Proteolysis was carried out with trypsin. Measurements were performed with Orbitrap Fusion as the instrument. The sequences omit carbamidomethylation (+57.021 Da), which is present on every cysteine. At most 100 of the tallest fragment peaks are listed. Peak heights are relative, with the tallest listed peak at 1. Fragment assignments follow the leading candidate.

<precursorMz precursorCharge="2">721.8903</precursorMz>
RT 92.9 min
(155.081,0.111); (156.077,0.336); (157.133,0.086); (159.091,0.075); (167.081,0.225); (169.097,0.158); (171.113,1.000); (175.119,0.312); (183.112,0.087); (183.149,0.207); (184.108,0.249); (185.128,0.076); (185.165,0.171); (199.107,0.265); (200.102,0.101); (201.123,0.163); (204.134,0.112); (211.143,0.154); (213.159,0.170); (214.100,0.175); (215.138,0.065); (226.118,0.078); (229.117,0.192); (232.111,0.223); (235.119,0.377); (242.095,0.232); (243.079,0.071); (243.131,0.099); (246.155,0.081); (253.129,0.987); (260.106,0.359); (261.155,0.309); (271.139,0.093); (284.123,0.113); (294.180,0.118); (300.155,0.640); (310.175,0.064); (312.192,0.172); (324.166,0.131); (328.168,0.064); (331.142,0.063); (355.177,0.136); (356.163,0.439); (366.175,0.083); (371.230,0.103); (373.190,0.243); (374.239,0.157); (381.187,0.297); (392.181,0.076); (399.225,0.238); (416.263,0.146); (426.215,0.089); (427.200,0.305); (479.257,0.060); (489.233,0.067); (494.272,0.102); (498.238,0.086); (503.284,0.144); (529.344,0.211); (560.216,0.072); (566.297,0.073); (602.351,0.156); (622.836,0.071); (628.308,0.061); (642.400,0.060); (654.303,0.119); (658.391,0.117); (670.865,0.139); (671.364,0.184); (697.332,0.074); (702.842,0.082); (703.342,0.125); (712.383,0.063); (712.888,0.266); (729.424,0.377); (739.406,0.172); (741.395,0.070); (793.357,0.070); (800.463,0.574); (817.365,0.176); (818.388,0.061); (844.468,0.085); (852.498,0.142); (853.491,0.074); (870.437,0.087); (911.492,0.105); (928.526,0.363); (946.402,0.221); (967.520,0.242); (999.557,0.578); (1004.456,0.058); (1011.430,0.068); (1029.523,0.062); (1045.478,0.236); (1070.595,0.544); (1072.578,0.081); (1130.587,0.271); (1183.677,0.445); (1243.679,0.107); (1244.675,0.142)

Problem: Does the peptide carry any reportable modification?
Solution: None to report.

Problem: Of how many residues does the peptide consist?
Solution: Residues: 14.

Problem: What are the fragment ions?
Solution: y1 = 175.119, y2 = 246.155, y4 = 416.263, y5 = 529.344, y6 = 658.391, y7 = 729.424, y8 = 800.463, y9 = 928.526, y10 = 999.557, y11 = 1070.595, y12 = 1183.677, b2 = 260.106, b3 = 373.190, y9-NH3 = 911.492, b2-H2O = 242.095, b2-NH3 = 243.079, b3-H2O = 355.177, b3-NH3 = 356.163, b4-H2O = 426.215, b4-NH3 = 427.200, b5-NH3 = 498.238, b7-NH3 = 697.332, a2 = 232.111, prec-H2O 2+ = 712.888, int. AAQ = 271.139, int. EIG = 300.155

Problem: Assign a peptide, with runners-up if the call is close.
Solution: QMLAAQAAEIGLAR
How sure: 99%

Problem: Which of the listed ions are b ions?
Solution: b2 and b3.

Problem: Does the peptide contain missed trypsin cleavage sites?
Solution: Missed sites: 0.